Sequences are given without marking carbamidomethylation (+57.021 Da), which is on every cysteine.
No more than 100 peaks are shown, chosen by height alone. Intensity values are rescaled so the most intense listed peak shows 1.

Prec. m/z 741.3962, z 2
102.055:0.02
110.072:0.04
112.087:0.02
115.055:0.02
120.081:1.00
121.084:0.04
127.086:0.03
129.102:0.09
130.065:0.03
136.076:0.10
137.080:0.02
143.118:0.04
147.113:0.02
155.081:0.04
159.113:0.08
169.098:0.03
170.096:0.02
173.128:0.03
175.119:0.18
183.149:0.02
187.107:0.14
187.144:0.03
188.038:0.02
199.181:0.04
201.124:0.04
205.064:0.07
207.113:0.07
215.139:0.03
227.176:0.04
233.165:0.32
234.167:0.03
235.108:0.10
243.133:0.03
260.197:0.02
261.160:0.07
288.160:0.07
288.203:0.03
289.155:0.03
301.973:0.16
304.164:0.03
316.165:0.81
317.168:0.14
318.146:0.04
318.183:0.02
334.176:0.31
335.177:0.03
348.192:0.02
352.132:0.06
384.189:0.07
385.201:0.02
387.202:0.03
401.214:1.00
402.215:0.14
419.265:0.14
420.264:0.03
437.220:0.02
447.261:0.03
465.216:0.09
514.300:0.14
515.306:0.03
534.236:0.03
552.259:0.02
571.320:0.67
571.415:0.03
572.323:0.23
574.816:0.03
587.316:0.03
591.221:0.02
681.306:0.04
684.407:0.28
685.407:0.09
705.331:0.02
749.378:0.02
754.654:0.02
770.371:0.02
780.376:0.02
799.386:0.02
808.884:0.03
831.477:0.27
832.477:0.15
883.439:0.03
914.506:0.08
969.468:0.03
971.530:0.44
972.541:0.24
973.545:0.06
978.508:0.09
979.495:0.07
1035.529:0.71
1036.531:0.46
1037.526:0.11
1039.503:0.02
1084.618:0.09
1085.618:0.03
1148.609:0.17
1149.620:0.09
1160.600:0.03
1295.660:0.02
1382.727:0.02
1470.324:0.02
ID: VSFIGM[Oxidation]FLGLPER [99%]
PTMs: oxidation on M6 | Molecular formula: C69H108N16O18S | Calculated monoisotopic mass: 1480.7748 Da | Matched intensity: 86% | Backbone bonds with an ion: 12 of 12 | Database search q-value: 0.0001 | Neutral mass: 1480.778 Da
Assignments:
ion	m/z
immonium E	102.055
immonium R-NH3	112.087
immonium F	120.081
immonium F M+1	121.084
a2	159.113
b2-H2O	169.098
y1	175.119
b2	187.107
int GM[Oxidation]	205.064
int SF-CO	207.113
int FI-CO	233.165
int FI-CO M+1	234.167
int SF	235.108
int FI	261.160
y2	304.164
b3-H2O	316.165
b3-H2O M+1	317.168
int IGM[Oxidation]	318.146
int FIG	318.183
b3	334.176
b3 M+1	335.177
int SFI	348.192
int GM[Oxidation]F	352.132
y3-NH3	384.189
y3	401.214
y3 M+1	402.215
a4	419.265
a4 M+1	420.264
b4	447.261
int FIGM[Oxidation]	465.216
y4	514.300
y4 M+1	515.306
y5	571.320
y5 M+1	572.323
y10²⁺	574.816
b6-CH4SO	587.316
y6	684.407
y6 M+1	685.407
b7-H2O	780.376
y7	831.477
y7 M+1	832.477
y8-CH4SO	914.506
y9-CH4SO	971.530
y9-CH4SO M+1	972.541
y9-CH4SO M+2	973.545
y8	978.508
y9	1035.529
y9 M+1	1036.531
y9 M+2	1037.526
y10-CH4SO	1084.618
y10-CH4SO M+1	1085.618
y10	1148.609
y10 M+1	1149.620
b11-H2O	1160.600
y11	1295.660
y12	1382.727

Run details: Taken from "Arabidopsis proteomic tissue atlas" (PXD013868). The origin of the sample is Arabidopsis thaliana. Sample conditions: strain: Columbia-0; genotype: wild type. Digestion: trypsin. The instrument was Q Exactive HF, and the fragmentation method was HCD.